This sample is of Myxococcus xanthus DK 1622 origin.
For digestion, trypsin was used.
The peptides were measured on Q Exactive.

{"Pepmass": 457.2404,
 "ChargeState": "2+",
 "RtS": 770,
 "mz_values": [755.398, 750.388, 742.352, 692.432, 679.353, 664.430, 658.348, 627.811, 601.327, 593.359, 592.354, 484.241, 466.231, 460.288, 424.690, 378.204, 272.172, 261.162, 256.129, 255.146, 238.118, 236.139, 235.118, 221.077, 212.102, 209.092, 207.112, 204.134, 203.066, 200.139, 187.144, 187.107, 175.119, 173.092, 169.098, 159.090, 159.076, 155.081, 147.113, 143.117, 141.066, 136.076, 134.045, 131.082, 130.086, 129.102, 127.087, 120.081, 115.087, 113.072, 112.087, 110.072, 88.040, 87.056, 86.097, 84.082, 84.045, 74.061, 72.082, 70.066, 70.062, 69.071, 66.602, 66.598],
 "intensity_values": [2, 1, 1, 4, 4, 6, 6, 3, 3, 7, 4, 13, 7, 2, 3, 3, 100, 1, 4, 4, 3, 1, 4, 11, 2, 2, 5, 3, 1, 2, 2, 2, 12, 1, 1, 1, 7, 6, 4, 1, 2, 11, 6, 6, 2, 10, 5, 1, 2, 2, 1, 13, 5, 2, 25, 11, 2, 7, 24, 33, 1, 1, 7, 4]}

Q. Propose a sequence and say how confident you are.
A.
1. TGPGTLDPR [0.99]

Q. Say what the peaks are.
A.
* 175.12 = y1
* 272.17 = y2
* 601.33 = y5
* 658.35 = y6
* 755.40 = y7
* 378.20 = y7++
* 159.08 = b2
* 256.13 = b3
* 255.15 = y2-NH3
* 141.07 = b2-H2O
* 238.12 = b3-H2O
* 74.06 = a1
* 131.08 = a2
* 127.09 = internal GP-CO
* 155.08 = internal GP
* 212.10 = internal GPG
* 484.24 = internal PGTLD
* 70.07 = immonium P
* 86.10 = immonium L/I
* 88.04 = immonium D
* 112.09 = immonium R-NH3

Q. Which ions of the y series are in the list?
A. y1, y2, y5, y6 and y7.

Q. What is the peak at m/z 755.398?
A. Ion: y7. m/z: 755.398. Corresponds to the last 7 residues (PGTLDPR), charge 1+.